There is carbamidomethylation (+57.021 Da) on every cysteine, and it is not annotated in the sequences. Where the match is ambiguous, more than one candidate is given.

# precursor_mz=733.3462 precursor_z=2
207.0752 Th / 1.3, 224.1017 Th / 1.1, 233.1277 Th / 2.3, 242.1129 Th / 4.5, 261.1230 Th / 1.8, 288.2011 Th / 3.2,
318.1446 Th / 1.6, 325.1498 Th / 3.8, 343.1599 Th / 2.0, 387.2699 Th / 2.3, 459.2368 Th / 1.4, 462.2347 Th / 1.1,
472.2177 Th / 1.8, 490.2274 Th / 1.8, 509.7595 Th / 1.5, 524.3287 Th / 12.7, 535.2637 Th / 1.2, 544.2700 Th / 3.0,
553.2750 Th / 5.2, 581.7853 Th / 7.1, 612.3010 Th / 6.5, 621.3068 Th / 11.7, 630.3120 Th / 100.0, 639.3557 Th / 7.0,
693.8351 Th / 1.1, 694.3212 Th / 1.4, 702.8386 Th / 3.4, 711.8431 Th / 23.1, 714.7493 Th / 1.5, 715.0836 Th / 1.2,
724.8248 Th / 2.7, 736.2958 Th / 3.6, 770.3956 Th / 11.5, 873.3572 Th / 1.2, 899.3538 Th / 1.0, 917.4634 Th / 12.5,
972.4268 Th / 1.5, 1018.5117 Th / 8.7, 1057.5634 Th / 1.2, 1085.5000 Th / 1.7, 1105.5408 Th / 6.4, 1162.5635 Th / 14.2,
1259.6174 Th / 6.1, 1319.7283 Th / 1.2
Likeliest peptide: [Carbamyl]-YPGSTFMDHVLR, 0.99
Molecular formula: C65H96N18O19S | Intensity explained: 77% | Protein: ATP-citrate synthase (ACLY, P53396) | Residues: 692-703 | Observed mass: 1464.678 Da
Annotated peaks:
207.0752 Th / 1.3 (b1), 224.1017 Th / 1.1 (internal-PGS-H2O), 233.1277 Th / 2.3 (none), 242.1129 Th / 4.5 (internal-PGS), 261.1230 Th / 1.8 (none), 288.2011 Th / 3.2 (y2),
318.1446 Th / 1.6 (none), 325.1498 Th / 3.8 (none), 343.1599 Th / 2.0 (internal-PGST), 387.2699 Th / 2.3 (y3), 459.2368 Th / 1.4 (y7++), 462.2347 Th / 1.1 (none),
472.2177 Th / 1.8 (none), 490.2274 Th / 1.8 (internal-PGSTF), 509.7595 Th / 1.5 (y8++), 524.3287 Th / 12.7 (y4), 535.2637 Th / 1.2 (none), 544.2700 Th / 3.0 (y9-H2O++),
553.2750 Th / 5.2 (y9++), 581.7853 Th / 7.1 (y10++), 612.3010 Th / 6.5 (none), 621.3068 Th / 11.7 (y11-H2O++), 630.3120 Th / 100.0 (y11++), 639.3557 Th / 7.0 (y5),
693.8351 Th / 1.1 (none), 694.3212 Th / 1.4 (none), 702.8386 Th / 3.4 (none), 711.8431 Th / 23.1 (none), 714.7493 Th / 1.5 (none), 715.0836 Th / 1.2 (none),
724.8248 Th / 2.7 (none), 736.2958 Th / 3.6 (none), 770.3956 Th / 11.5 (y6), 873.3572 Th / 1.2 (none), 899.3538 Th / 1.0 (none), 917.4634 Th / 12.5 (y7),
972.4268 Th / 1.5 (none), 1018.5117 Th / 8.7 (y8), 1057.5634 Th / 1.2 (none), 1085.5000 Th / 1.7 (none), 1105.5408 Th / 6.4 (y9), 1162.5635 Th / 14.2 (y10),
1259.6174 Th / 6.1 (y11), 1319.7283 Th / 1.2 (none)

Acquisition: This sample is of Homo sapiens origin. The sample: strain: BT-474; material: cultured breast cancer cells; extract: full proteome, hydrophilic strong anion exchange fractionation; fraction: 12. Digestion: trypsin. The peptide ions were fragmented by HCD.